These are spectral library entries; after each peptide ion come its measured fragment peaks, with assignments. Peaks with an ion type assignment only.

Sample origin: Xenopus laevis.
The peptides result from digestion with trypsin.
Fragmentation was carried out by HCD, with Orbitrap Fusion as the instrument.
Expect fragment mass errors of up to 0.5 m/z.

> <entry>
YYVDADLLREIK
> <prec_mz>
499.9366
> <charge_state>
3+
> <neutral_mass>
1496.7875
No.	m/z	abundance	label
1	136.03	100.0	imm. Y
2	299.09	31.9	a2
3	586.34	15.0	y10++
4	147.08	14.1	y1
5	536.77	14.0	y9++
6	1072.51	13.8	y9
7	957.53	13.5	y8
8	129.09	11.3	y1-H2O
9	886.49	10.9	y7
10	1073.52	10.5	y9 iso1
11	479.24	10.3	y8++
12	260.16	10.1	y2
13	771.42	9.6	y6
14	658.36	6.1	y5
15	386.32	5.9	y6++
16	545.28	5.0	y4
17	958.45	4.6	y8 iso1
18	327.21	4.5	b2
19	372.15	2.8	y3-NH3
20	887.50	2.7	y7 iso1
21	1054.59	2.3	y9-H2O
22	772.41	1.6	y6 iso1
Assignment confidence: 99%

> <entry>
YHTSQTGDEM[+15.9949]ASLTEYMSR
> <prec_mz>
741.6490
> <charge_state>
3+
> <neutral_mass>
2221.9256
No.	m/z	abundance	label
1	786.36	100.0	y6
2	136.13	92.1	imm. Y
3	1019.40	71.9	b9
4	685.25	70.1	y5
5	1057.52	64.8	y9
6	556.35	49.1	y4
7	301.19	47.5	b2
8	890.42	45.0	b8
9	175.16	40.8	y1
10	986.60	38.8	y8
11	787.33	38.5	y6 iso1
12	899.32	37.1	y7
13	510.30	27.1	b9++
14	489.26	22.3	b4
15	1166.52	19.5	b10
16	402.21	17.6	b3
17	393.18	17.0	y3
Assignment confidence: 99%

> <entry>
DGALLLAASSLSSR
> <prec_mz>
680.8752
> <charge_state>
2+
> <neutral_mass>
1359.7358
No.	m/z	abundance	label
1	891.35	100.0	y9
2	244.02	95.7	b3
3	778.30	94.4	y8
4	892.38	59.8	y9 iso1
5	1004.52	58.4	y10
6	707.24	56.6	y7
7	357.06	56.1	b4
8	779.34	50.2	y8 iso1
9	636.17	46.4	y6
10	470.17	38.8	b5
11	1005.45	27.4	y10 iso1
12	637.26	25.3	y6 iso1
13	175.05	22.7	y1
14	262.10	18.4	y2
15	549.16	18.2	y5
16	462.22	14.1	y4
Assignment confidence: 99%